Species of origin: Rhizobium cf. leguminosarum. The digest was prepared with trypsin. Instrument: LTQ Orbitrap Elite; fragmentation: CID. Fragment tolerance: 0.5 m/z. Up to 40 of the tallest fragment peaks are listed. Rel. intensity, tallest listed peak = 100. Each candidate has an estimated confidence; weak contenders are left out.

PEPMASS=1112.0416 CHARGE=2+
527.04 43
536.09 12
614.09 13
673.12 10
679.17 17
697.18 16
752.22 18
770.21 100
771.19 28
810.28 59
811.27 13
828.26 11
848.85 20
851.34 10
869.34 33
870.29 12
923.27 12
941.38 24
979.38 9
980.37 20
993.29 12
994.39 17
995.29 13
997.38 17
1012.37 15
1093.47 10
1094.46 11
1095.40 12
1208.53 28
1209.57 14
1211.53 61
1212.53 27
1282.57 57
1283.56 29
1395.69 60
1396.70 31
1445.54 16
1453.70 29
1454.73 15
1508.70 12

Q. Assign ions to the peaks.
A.
527.04 → b5
536.09 → y5
614.09 → b6
673.12 → y6
697.18 → b7-H2O
752.22 → y7-H2O
770.21 → y7
771.19 → y7 isotope
810.28 → b8-H2O
828.26 → b8
848.85 → y16^2
851.34 → y8-H2O
869.34 → y8
870.29 → y8 isotope
941.38 → b9
979.38 → y9-H2O
980.37 → y9-NH3
994.39 → b10-H2O
995.29 → b10-H2O isotope
997.38 → y9
1012.37 → b10
1093.47 → y10-NH3
1095.40 → b11-H2O
1208.53 → b12-H2O
1211.53 → y11
1212.53 → y11 isotope
1282.57 → y12
1283.56 → y12 isotope
1395.69 → y13
1396.70 → y13 isotope
1453.70 → b14
1454.73 → b14 isotope
1508.70 → y14

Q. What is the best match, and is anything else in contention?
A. [-17.0265]-QATQDSTILATLQVPHGC[+57.0215]DGK
Assignment confidence: 99%

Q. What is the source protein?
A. DUF1775 domain-containing protein (HLI17_17700, A0A7Y2R664, Rhizobium laguerreae), residues 39 to 59.